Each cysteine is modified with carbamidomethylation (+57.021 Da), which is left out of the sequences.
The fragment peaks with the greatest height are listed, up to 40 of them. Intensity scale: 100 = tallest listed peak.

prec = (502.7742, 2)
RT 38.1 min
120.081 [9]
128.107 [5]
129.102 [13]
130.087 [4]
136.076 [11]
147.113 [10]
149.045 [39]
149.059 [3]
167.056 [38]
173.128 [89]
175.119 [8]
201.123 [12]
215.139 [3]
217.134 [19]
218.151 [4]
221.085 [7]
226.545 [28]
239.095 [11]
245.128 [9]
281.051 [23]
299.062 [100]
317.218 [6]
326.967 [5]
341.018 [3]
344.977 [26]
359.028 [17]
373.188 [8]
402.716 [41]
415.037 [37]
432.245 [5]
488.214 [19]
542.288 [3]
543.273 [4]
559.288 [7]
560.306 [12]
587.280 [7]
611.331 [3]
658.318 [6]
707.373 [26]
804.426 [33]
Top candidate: TVPFQDVAK
How sure: 0.99
Mods: none; Calculated monoisotopic mass: 1003.5338 Da; Precursor error: +0.0 ppm; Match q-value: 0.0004; Measured neutral mass: 1003.534 Da
Peak identities: y1 (147.113), y2 (218.151), y3 (317.218), y4 (432.245), y5 (560.306), y6 (707.373), y7 (804.426), y7^2 (402.716), b2 (201.123), y1-H2O (129.102), y1-NH3 (130.087), y5-H2O (542.288), y5-NH3 (543.273), a2 (173.128), int. PFQ (373.188), int. PFQD (488.214), int. PFQDV (587.280), int. PFQDVA (658.318), immonium F (120.081)

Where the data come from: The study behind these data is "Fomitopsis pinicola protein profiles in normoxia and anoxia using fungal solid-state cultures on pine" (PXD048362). The analysed material came from Fomitopsis pinicola. Digestion of the proteins employed trypsin. Mass spectrometer used: Orbitrap Exploris 480.